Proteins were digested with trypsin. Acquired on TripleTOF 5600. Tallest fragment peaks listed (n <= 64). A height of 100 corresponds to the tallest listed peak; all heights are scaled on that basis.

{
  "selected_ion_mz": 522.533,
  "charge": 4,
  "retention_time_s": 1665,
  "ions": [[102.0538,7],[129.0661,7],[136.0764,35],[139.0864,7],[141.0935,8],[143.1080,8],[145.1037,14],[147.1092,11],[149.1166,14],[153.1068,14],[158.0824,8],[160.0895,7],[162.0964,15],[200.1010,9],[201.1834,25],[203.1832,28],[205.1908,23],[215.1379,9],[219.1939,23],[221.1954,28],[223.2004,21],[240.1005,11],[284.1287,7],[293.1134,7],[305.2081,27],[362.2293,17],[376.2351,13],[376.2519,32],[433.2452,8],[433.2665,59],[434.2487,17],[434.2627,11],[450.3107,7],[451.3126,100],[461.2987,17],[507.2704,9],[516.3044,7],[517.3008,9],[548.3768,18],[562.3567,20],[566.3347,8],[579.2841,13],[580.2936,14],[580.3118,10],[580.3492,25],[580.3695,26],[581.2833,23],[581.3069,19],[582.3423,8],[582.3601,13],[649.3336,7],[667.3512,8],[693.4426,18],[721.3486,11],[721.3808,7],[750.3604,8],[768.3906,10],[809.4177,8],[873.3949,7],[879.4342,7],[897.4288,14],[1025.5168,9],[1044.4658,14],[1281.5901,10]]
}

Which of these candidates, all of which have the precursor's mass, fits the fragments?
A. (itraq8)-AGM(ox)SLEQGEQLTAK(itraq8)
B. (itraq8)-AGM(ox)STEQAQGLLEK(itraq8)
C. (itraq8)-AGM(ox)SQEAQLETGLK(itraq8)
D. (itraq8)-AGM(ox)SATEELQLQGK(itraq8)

B

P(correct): 99%
Interpreted peaks:
y1	451.3126
y2	580.3695
y3	693.4426
b1	376.2519
b2	433.2665
b3	580.3118
b4	667.3512
b5	768.3906
b6	897.4288
b10	1281.5901
y2-H2O	562.3567
b4-H2O	649.3336
b6-H2O	879.4342
imm(E)	102.0538